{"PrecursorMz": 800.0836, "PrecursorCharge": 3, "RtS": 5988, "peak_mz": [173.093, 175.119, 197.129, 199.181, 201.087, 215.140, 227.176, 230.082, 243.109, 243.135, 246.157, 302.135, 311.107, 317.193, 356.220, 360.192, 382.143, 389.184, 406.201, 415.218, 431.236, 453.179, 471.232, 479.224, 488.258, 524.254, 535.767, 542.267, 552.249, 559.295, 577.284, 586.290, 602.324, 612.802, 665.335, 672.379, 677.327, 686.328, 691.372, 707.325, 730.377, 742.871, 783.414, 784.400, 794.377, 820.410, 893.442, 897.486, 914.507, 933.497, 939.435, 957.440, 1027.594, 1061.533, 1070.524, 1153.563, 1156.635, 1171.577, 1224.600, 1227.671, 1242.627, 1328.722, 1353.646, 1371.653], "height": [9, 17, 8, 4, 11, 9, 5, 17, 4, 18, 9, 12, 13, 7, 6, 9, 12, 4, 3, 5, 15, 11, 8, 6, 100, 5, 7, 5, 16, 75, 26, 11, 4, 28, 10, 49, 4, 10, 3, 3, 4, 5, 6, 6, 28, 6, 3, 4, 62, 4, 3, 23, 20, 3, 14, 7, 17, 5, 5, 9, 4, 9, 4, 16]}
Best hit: YM[Oxidation]AAVLEYLTAEILELAGNAAR
Posterior probability: 99%
PTMs: oxidation on M2; Elemental formula: C107H172N26O34S; Theoretical neutral mass: 2397.2250 Da; Precursor mass error: +1.7 ppm; Explained intensity: 82%; Cleavages seen: 19 of 21; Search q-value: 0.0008; Neutral mass: 2397.229 Da; Stretches of unproven order: Y1-M2, L14-E15
Fragment matches: 175.119 y1, 246.157 y2, 317.193 y3, 431.236 y4, 488.258 y5, 559.295 y6, 672.379 y7, 914.507 y9, 1027.594 y10, 1156.635 y11, 1227.671 y12, 1328.722 y13, 311.107 b2, 382.143 b3, 453.179 b4, 552.249 b5, 665.335 b6, 794.377 b7, 957.440 b8, 1070.524 b9, 1171.577 b10, 1371.653 b12, 471.232 y5-NH3, 542.267 y6-NH3, 783.414 y8-H2O, 784.400 y8-NH3, 897.486 y9-NH3, 389.184 b4-CH4SO, 730.377 b7-CH4SO, 893.442 b8-CH4SO, 939.435 b8-H2O, 1153.563 b10-H2O, 1224.600 b11-H2O, 1353.646 b12-H2O, 524.254 a5, 173.093 int. TA, 197.129 int. LT-H2O, 199.181 int. IL-CO, 201.087 int. AE, 215.140 int. LT, 227.176 int. IL, 243.109 int. AGN, 243.135 int. LE, 302.135 int. TAE, 356.220 int. EIL, 406.201 int. LEY, 415.218 int. LTAE

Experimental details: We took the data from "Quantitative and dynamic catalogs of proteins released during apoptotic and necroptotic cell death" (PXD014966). The specimen is from Homo sapiens. Peptides were produced with trypsin as the protease. Fragmented using HCD.